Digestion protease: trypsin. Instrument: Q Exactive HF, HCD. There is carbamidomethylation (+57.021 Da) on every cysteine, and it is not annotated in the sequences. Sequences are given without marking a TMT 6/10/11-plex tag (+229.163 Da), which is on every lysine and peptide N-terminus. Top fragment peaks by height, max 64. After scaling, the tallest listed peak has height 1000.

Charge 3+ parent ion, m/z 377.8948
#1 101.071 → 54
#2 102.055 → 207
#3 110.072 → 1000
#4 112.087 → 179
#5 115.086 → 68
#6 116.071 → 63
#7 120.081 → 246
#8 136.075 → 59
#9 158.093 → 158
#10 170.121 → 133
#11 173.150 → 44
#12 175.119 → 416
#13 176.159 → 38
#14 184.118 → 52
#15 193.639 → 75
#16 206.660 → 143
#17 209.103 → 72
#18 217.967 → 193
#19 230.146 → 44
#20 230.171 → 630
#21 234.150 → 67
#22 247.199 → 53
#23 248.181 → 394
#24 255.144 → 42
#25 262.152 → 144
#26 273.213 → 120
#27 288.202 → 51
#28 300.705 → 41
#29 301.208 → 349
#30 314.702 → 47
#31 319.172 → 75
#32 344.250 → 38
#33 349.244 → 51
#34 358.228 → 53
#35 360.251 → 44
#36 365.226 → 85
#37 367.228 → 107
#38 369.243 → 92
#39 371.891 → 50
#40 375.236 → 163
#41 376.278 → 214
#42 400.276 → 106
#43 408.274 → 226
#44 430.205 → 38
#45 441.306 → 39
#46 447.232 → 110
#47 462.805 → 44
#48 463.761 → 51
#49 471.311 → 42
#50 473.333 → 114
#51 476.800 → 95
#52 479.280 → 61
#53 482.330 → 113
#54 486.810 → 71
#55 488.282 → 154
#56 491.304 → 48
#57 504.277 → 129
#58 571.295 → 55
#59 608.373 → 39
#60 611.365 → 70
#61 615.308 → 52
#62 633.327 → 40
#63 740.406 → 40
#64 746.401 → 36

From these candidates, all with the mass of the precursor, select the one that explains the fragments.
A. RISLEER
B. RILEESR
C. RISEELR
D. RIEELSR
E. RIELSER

D, sequence RIEELSR.

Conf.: 0.95
Other possibilities: RLEEVTR (0.05)
Identified fragments (top candidate): imm E at 102.06 | imm R-NH3 at 112.09 | y1-NH3 at 158.09 | y1 at 175.12 | b1^2 at 193.64 | cleaved tag at 230.17 | y2 at 262.15 | b3^2 at 314.70 | prec-H2O^3 at 371.89 | y3 at 375.24 | b6^2 at 479.28 | b2-NH3 at 482.33 | y4 at 504.28 | b3-NH3 at 611.37 | y5-H2O at 615.31 | y5 at 633.33 | b4-NH3 at 740.41 | y6 at 746.40